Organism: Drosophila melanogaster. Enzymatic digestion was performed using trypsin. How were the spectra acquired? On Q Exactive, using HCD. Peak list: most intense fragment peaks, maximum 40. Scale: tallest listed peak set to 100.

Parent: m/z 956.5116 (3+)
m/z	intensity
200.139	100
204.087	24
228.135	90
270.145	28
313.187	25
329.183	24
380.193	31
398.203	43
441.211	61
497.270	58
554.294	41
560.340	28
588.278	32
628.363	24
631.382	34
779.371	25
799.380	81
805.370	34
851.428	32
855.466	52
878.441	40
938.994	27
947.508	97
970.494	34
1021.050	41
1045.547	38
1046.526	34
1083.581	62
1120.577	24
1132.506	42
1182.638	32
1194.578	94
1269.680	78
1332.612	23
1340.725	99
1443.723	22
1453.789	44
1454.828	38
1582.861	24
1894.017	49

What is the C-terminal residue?
Lysine, i.e. K.

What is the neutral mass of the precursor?
The m/z less the proton mass (1.00728), all multiplied by 3, is 2866.513 Da.

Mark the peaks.
560.340,y5
631.382,y6
855.466,y8
970.494,y9
1083.581,y10
1182.638,y11
1269.680,y12
1340.725,y13
1453.789,y14
1894.017,y18
947.508,y18 2+
1021.050,y19 2+
1120.577,y21 2+
228.135,b2
329.183,b3
628.363,b6
938.994,y18-NH3 2+
398.203,b4-H2O
497.270,b5-H2O
200.139,a2
313.187,internal LAQ
441.211,internal PSQQ
554.294,internal PSQQI

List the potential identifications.
NITSVLAQFPSQQIASVIDSHAATLQK, very strong

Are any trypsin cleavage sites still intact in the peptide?
None were missed.